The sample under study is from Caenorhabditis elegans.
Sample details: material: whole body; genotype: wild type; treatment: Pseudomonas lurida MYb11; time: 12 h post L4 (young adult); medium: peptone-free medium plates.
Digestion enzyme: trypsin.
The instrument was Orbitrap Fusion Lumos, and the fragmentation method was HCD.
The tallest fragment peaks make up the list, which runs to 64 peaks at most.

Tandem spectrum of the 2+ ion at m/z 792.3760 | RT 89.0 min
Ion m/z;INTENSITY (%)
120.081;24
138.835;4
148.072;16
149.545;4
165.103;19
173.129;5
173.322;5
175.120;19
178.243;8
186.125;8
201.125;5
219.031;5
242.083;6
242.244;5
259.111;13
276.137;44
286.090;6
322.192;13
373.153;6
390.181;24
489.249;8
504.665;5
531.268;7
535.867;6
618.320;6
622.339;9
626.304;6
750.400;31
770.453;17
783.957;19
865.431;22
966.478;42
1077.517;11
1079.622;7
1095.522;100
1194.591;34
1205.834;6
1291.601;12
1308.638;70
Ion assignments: {"175.120": "y1 +R", "322.192": "y2 +F", "622.339": "y5 +NSV", "750.400": "y6 +Q", "865.431": "y7 +D", "966.478": "y8 +T", "1095.522": "y9 +E", "1194.591": "y10 +V", "1308.638": "y11 +N", "276.137": "b2 +FQ", "390.181": "b3 +N", "489.249": "b4 +V", "1077.517": "y9-H2O", "1291.601": "y11-NH3", "259.111": "b2-NH3", "373.153": "b3-NH3", "120.081": "imm(F)"}
Leading candidate: FQNVETDQNSVFR
Probability: 0.99
Could also be: n/a
Mods: none
Chemical formula: C68H102N20O24
Calculated monoisotopic mass: 1582.7376 Da
Error: -0.1 ppm
Bond coverage: 9 of 12
Taxon: Caenorhabditis elegans
Precursor neutral mass: 1582.737 Da
Stretches of unproven order: F1-Q2, N9-V11